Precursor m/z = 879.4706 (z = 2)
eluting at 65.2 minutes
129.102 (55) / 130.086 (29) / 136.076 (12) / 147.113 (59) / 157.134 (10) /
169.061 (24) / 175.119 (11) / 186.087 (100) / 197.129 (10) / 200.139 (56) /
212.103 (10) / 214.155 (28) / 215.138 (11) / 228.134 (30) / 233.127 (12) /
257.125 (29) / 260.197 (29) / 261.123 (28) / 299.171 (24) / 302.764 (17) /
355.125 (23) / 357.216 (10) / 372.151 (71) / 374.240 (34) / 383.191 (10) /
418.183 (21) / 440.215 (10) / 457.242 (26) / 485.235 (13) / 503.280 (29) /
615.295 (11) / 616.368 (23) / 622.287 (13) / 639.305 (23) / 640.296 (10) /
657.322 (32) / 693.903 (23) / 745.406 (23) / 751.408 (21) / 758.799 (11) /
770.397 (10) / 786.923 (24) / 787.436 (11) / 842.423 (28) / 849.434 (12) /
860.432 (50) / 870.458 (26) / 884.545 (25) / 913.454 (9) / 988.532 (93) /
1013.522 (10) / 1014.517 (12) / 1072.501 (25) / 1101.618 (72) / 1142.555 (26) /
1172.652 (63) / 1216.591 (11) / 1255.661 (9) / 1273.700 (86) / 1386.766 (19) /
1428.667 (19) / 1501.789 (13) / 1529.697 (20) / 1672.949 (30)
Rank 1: ANADLTAIKDELENLK (confident, 99%)
Elemental formula: C75H128N20O28
Precursor error: +3.4 ppm
Intensity explained: 77%
Backbone bonds with an ion: 14 of 15
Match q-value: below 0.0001
Fragment assignments: 147.113: y1 +K; 260.197: y2 +L; 374.240: y3 +N; 503.280: y4 +E; 616.368: y5 +L; 745.406: y6 +E; 860.432: y7 +D; 988.532: y8 +K; 1101.618: y9 +I; 1172.652: y10 +A; 1273.700: y11 +T; 1386.766: y12 +L; 693.903: y12(2+); 1501.789: y13 +D; 751.408: y13(2+); 786.923: y14(2+) +A; 186.087: b2 +AN; 257.125: b3 +A; 372.151: b4 +D; 485.235: b5 +L; 657.322: b7 +TA; 770.397: b8 +I; 1013.522: b10 +KD; 1142.555: b11 +E; 1255.661: b12 +L; 129.102: y1-H2O; 130.086: y1-NH3; 357.216: y3-NH3; 842.423: y7-H2O; 169.061: b2-NH3; 355.125: b4-NH3; 639.305: b7-H2O; 640.296: b7-NH3; 457.242: a5; 870.458: prec-H2O(2+); 197.129: internal LT-H2O; 200.139: internal NL-CO; 215.138: internal LT; 228.134: internal NL; 1014.517: b10 isotope

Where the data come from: The sample material stems from Drosophila melanogaster. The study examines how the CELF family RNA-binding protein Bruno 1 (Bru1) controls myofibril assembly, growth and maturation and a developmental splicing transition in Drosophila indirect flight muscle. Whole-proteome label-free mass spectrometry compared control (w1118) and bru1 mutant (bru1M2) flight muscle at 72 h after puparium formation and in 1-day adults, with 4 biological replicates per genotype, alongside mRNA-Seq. Sample details: material: flight muscle. The protease used was trypsin. MS2 spectra: HCD, acquired on Q Exactive HF.